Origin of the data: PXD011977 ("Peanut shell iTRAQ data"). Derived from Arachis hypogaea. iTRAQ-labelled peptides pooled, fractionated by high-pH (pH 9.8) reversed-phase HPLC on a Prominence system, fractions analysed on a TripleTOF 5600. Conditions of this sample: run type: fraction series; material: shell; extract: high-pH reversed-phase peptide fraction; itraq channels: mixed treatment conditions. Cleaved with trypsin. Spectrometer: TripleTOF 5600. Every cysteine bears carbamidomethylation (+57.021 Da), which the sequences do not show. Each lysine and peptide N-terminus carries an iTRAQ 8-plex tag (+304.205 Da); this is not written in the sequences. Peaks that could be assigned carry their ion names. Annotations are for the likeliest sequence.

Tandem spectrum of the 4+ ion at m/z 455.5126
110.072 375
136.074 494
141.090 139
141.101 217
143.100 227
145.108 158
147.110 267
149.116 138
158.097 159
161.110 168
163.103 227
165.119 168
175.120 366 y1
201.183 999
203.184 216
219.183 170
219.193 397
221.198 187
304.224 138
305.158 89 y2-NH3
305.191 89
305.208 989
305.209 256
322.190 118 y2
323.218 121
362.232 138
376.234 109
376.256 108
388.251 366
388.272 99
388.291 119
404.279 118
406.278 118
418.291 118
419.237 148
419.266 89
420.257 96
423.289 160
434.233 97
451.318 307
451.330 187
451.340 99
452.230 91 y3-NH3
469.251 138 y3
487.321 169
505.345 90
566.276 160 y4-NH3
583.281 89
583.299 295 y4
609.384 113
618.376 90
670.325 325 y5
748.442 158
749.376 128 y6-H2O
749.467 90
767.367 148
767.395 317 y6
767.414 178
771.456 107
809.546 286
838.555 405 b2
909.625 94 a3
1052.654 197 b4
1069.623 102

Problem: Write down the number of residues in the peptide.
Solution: The peptide has 10 residues.

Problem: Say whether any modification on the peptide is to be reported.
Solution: The answer is no.

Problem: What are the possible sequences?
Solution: TKVDPSNFFR
Confidence in the match: 0.99
Alternatives: none close